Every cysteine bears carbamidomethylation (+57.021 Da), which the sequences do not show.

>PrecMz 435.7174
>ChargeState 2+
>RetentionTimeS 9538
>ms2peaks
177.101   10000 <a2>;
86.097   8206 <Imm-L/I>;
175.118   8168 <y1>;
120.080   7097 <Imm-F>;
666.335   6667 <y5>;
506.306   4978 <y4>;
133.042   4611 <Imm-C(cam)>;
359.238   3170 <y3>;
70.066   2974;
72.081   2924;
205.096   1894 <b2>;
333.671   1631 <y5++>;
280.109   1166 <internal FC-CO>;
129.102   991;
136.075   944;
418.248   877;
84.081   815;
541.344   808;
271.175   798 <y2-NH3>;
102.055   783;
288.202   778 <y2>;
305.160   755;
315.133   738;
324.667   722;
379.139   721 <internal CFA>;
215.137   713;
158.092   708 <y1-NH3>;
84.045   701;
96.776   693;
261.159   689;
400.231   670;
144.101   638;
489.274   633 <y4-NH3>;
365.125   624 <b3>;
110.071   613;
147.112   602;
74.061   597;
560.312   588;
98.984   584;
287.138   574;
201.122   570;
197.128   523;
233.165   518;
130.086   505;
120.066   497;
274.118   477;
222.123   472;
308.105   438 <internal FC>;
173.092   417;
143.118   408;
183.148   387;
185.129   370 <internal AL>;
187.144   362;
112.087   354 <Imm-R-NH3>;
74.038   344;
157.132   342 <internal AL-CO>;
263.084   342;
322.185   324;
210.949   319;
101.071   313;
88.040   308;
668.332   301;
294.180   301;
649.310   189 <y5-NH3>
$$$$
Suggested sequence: GFCFALR 0.95
Modifications: only the fixed ones; Elemental formula: C40H59N11O9S; Error: -1.8 ppm; Matched intensity: 69%; Bonds covered: 5 of 6; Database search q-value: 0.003; Residues whose order the peaks leave open: G1-F2

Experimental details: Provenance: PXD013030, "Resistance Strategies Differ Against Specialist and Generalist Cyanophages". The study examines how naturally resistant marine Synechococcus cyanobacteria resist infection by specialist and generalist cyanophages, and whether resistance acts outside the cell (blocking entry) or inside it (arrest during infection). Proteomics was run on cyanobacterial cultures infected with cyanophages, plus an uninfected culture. Sample details: organism: Synechococcus; treatment: cyanophage infection. Digest: trypsin. Precursors were fragmented using HCD; instrument: Q Exactive.